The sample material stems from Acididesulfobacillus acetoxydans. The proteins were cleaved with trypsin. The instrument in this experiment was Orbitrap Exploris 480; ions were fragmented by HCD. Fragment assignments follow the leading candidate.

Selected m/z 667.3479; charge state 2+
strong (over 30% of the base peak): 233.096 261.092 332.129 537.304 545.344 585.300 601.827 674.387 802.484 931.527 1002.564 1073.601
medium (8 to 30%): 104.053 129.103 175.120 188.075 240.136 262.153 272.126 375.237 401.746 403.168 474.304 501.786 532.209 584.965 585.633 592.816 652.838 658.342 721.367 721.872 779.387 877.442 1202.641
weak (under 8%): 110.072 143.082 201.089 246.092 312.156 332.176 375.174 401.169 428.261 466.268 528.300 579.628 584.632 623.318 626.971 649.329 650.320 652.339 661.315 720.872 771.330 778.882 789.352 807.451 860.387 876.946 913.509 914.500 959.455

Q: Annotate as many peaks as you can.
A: {"537.304": "y10++", "674.387": "y6+", "802.484": "y7+", "931.527": "y8+", "1073.601": "y10+", "332.129": "b3+", "261.092": "b2+", "1002.564": "y9+", "545.344": "y5+", "233.096": "a2+", "601.827": "y11++", "104.053": "imm(M)", "501.786": "y9++", "658.342": "precursor-H2O++", "175.120": "y1+", "403.168": "b4+", "375.237": "y3+", "474.304": "y4+", "592.816": "y11-H2O++", "401.746": "y7++", "1202.641": "y11+", "272.126": "internal-EAA", "532.209": "b5+", "262.153": "y2+", "959.455": "b9+", "789.352": "b7+", "860.387": "b8+", "528.300": "y10-H2O++", "466.268": "y8++", "143.082": "internal-AA", "201.089": "internal-EA", "375.174": "a4+", "401.169": "internal-EAAE", "914.500": "y8-NH3+", "913.509": "y8-H2O+"}

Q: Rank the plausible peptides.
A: MEAAEKEAVLSR, probability 0.99

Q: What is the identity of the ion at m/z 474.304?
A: m/z 474.304, ion y4+, the last 4 residues (VLSR), charge 1+.

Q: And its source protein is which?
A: 3-hydroxybutyryl-CoA dehydrogenase (DEACI_1117, A0A8S0WMD1), residues 57 to 68.

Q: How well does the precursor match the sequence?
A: The calculated m/z equals 667.3427; accordingly, the error equals +7.9 ppm.